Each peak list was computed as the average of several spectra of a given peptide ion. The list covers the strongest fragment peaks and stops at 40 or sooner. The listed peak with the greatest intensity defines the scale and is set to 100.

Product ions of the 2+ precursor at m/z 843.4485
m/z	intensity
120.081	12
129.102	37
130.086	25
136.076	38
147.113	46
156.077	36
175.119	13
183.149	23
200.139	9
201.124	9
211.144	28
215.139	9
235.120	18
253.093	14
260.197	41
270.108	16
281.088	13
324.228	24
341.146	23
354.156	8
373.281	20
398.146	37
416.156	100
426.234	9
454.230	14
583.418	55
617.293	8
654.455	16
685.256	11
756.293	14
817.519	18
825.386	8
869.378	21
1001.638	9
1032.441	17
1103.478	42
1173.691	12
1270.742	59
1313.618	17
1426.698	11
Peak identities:
mz,ion
129.102,y1-H2O
130.086,y1-NH3
136.076,Y immonium
147.113,y1
183.149,internal PL-CO
211.144,internal PL
235.120,internal HP
253.093,internal DH
260.197,y2
270.108,internal PGD
324.228,internal PLL
341.146,internal PGDA
373.281,y3
398.146,b3-H2O
416.156,b3
454.230,internal PGDAI
583.418,y5
617.293,internal PGDAIY
654.455,y6
685.256,b6
756.293,b7
817.519,y7
869.378,b8
1001.638,y9
1032.441,b9
1103.478,b10
1173.691,y11
1270.742,y12
1313.618,b12
1426.698,b13
Peptide: YDHPGDAIYAPLLLK [almost certain, 99%]
Elemental formula: C80H120N18O22
Monoisotopic mass: 1684.8825 Da
Matched intensity: 87%
Bond coverage: 10 of 14
From protein: Acetolactate synthase isozyme 2 large subunit (ilvG, P0DP90)
Residues: 345-359
Order not shown by the fragments: Y1-H3, G5-D6, P11-L12

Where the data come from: Species of origin: Escherichia coli. The data were collected using HCD fragmentation.